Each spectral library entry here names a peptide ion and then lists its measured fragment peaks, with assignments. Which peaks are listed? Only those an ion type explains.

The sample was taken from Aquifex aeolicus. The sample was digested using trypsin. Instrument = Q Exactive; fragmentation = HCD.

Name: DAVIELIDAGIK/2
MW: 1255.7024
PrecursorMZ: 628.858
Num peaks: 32
159.076 286 a2
171.111 31 internal AV
185.165 195 internal VI-CO
187.071 806 b2
201.123 62 internal ID-CO
213.159 81 internal VI
215.139 145 internal IE-CO
225.122 29 internal IE-H2O
229.117 39 internal ID
243.134 214 internal IE
244.091 39 internal DAG
258.144 149 a3
260.196 44 y2
286.139 825 b3
300.154 42 internal IDA
317.218 141 y3
342.204 75 internal VIE
356.218 81 internal IEL
357.177 92 internal IDAG
388.255 320 y4
399.223 88 b4
471.246 26 internal ELID
503.283 322 y5
528.267 88 b5
616.366 366 y6
641.351 29 b6
729.450 564 y7
840.481 129 y8-H2O
841.469 41 y8-NH3
858.492 999 y8
971.576 958 y9
1070.645 93 y10
Probability correct: 0.99

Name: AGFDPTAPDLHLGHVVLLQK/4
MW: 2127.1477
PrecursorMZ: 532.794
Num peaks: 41
171.113 350 internal LG
177.102 358 internal GF-CO
181.097 310 internal PT-H2O
185.092 182 internal DP-CO
199.108 235 internal PT
205.097 206 internal GF
213.087 245 internal DP
235.106 162 internal FD-CO
251.150 104 internal LH
252.134 233 internal PTA-H2O
257.161 123 y2-H2O
258.144 232 y2-NH3
263.102 481 internal FD
270.145 127 internal PTA
275.171 232 y2
276.134 228 b3
296.124 216 internal DPT-H2O
314.134 125 internal DPT
320.124 281 internal GFD
388.255 192 y3
391.161 357 b4
419.599 116 y11 3+
463.230 100 internal PDLH
482.225 148 internal PTAPD
490.293 348 y13 3+
501.340 288 y4
503.826 96 y9 2+
572.354 196 y10 2+
576.315 126 internal PDLHL
580.005 362 y16 3+
600.409 268 y5
628.895 292 y11 2+
686.410 106 y12 2+
699.473 139 y6
734.935 999 y13 2+
770.459 471 y14 2+
820.978 397 y15 2+
869.504 148 y16 2+
893.558 402 y8
1006.643 197 y9
1143.701 129 y10
Probability correct: 0.99

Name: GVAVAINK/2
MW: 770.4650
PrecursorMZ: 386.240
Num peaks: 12
157.097 541 b2
228.134 402 b3
242.150 438 internal AVA
244.129 150 y2-NH3
261.156 670 y2
299.171 95 internal AIN
299.206 74 a4
327.203 60 b4
374.240 263 y3
445.277 595 y4
544.343 298 y5
615.383 999 y6
Probability correct: 0.98

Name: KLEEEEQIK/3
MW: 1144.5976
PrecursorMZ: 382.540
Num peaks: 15
224.175 173 b2-H2O
225.160 171 b2-NH3
242.186 641 b2
260.197 539 y2
353.219 396 b3-H2O
370.246 252 y3-H2O
371.229 999 b3
388.256 230 y3
472.275 119 a4
482.262 349 b4-H2O
499.289 502 y4-H2O
500.274 377 b4
517.299 591 y4
628.332 155 y5-H2O
646.340 207 y5
Probability correct: 0.99